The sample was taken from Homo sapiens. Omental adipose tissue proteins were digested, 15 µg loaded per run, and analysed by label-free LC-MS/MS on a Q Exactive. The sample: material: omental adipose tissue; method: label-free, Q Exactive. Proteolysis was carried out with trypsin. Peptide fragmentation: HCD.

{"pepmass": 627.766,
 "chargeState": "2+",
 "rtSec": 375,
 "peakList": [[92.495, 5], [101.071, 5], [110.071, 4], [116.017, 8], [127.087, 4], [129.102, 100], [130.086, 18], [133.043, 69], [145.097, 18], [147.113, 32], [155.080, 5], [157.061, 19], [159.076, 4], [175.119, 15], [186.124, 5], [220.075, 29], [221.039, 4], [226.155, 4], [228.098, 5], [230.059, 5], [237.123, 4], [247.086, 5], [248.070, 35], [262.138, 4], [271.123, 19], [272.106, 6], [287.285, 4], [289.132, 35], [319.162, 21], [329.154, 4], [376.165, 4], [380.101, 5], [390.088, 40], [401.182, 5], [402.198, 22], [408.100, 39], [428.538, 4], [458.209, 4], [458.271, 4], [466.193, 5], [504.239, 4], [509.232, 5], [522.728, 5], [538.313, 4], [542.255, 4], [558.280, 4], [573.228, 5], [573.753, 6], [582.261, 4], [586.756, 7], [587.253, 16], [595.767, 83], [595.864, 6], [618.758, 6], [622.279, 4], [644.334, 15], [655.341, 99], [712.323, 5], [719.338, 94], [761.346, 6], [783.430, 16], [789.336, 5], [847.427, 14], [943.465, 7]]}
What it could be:
1. C(cam)SC(cam)KPGVM(ox)GDK, secure
Mods: carbamidomethylation on C1, carbamidomethylation on C3 and oxidation on M8; Elemental formula: C48H83N15O18S3; Explained intensity: 79%; Source protein: Laminin subunit gamma-1 (LAMC1, P11047); Residues: 416-426; Observed mass: 1253.517 Da
Explained peaks:
127.09,internal PG-CO
129.10,y1-H2O
130.09,y1-NH3
133.04,a1
147.11,y1
155.08,internal PG
220.08,a2
226.16,internal KP
230.06,b2-H2O
248.07,b2
262.14,y2
289.13,internal C(cam)K
319.16,y3
376.17,internal SC(cam)K
380.10,a3
390.09,b3-H2O
401.18,internal PGVM(ox)
402.20,y4-CH4SO
408.10,b3
458.21,internal PGVM(ox)G
466.19,y4
504.24,y9^2
573.23,internal PGVM(ox)GD
595.77,precursor-CH4SO^2
618.76,precursor-H2O^2
622.28,y6
655.34,y7-CH4SO
719.34,y7
761.35,a7
783.43,y8-CH4SO
789.34,b7
847.43,y8
943.47,y9-CH4SO